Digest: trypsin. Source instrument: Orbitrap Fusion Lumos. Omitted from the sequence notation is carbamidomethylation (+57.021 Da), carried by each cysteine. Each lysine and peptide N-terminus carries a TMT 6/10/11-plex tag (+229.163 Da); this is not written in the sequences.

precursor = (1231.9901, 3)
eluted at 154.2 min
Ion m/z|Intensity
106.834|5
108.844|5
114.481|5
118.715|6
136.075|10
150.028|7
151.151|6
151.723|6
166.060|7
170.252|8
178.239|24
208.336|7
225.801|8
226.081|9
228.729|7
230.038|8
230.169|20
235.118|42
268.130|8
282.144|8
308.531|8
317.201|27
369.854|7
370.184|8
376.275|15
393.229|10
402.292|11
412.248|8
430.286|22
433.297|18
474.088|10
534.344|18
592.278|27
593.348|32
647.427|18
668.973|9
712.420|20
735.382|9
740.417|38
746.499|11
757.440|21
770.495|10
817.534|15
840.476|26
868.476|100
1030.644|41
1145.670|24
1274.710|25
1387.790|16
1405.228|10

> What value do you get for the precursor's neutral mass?
The value is 3692.948 Da, the product of (m/z − 1.00728) and 3.

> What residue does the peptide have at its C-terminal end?
It is lysine (K).

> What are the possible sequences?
{"SIYFQPPSFYVSAQDLPHIEN(deam)GGVAVLTGK": "99%"}

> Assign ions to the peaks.
- y1 +K, 376.275
- y2 +G, 433.297
- y3 +T, 534.344
- y4 +L, 647.427
- y5 +V, 746.499
- y6 +A, 817.534
- y9 +GGV, 1030.644
- y10 +N(deam), 1145.670
- y11 +E, 1274.710
- y12 +I, 1387.790
- b1 +S, 317.201
- b2 +I, 430.286
- b3 +Y, 593.348
- b4 +F, 740.417
- b5 +Q, 868.476
- y25-NH3++, 1405.228
- a2, 402.292
- a4, 712.420
- a5, 840.476
- internal PH, 235.118
- internal PPS, 282.144
- internal PPSFY, 592.278
- imm. Y, 136.075
- cleaved tag, 230.169

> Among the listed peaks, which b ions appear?
b1, b2, b3, b4 and b5.

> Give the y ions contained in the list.
y1, y2, y3, y4, y5, y6, y9, y10, y11 and y12.

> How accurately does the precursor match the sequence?
The computed m/z is 1231.9905; the error is therefore -0.3 ppm.

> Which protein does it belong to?
Apoptosis inducing factor mitochondria associated 1 (AIFM1, A0ABI7W2A8), residues 219 to 248; number of other genes with the same peptide: 1.